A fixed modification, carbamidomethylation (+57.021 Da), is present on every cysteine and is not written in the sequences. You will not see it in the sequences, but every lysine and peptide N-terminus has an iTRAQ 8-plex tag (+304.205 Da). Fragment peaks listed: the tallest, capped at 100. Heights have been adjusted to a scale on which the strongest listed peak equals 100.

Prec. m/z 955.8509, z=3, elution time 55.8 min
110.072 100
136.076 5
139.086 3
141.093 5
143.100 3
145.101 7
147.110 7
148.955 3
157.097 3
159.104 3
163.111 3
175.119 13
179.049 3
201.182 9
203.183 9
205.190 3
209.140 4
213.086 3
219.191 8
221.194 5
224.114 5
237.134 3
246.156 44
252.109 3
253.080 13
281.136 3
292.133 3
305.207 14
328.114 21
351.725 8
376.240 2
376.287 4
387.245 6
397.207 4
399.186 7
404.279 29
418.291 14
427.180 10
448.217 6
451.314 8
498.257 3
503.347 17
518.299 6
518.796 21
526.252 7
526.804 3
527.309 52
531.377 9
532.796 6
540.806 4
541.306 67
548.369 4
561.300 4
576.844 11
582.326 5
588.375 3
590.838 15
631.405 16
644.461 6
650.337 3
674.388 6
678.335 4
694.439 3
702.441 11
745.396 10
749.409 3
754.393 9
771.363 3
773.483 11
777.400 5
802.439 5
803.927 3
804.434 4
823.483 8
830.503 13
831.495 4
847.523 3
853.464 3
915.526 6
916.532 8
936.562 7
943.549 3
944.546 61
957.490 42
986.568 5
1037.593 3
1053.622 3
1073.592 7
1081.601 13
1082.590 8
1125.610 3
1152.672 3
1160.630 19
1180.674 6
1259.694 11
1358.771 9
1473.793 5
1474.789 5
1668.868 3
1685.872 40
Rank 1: VVQAAGNHVPDDVVSSAIQLISDAR (99%)
Mods: only the fixed ones | Molecular formula: C116[13C]7H205N36[15N]O41 | Precursor mass error: +0.3 ppm | Matched intensity: 62% | Backbone bonds with an ion: 22 of 24 | Organism: Penaeus vannamei | Measured neutral mass: 2864.531 Da | Residues the ladder does not order: P10-D11, S22-D23
Fragment annotation:
mz,ion
110.072,H immonium
175.119,y1
209.140,internal HV-28
213.086,internal PD
224.114,internal NH-28
237.134,internal HV
246.156,y2
252.109,internal NH
328.114,internal PDD
376.287,a1
404.279,b1
427.180,internal VPDD
448.217,y4
503.347,b2
526.252,internal PDDVV
532.796,b8-17^2+
541.306,b8^2+
561.300,y5
582.326,b9-17^2+
590.838,b9^2+
631.405,b3
674.388,y6
702.441,b4
745.396,b12-18^2+
754.393,b12^2+
773.483,b5
802.439,y7
803.927,b13^2+
804.434,b13^2+ iso1
830.503,b6
853.464,b14^2+
915.526,y8
944.546,b7
986.568,y9
1073.592,y10
1081.601,b8
1152.672,a9
1160.630,y11
1180.674,b9
1259.694,y12
1358.771,y13
1473.793,y14
1474.789,y14 iso1
1685.872,y16

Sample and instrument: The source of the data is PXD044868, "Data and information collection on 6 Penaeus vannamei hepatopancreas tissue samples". Source species: Penaeus vannamei. Sample conditions: material: hepatopancreas; treatment: white spot syndrome virus infection; time: 12 h post infection. Peptides were produced with trypsin as the protease. Spectra from Q Exactive HF.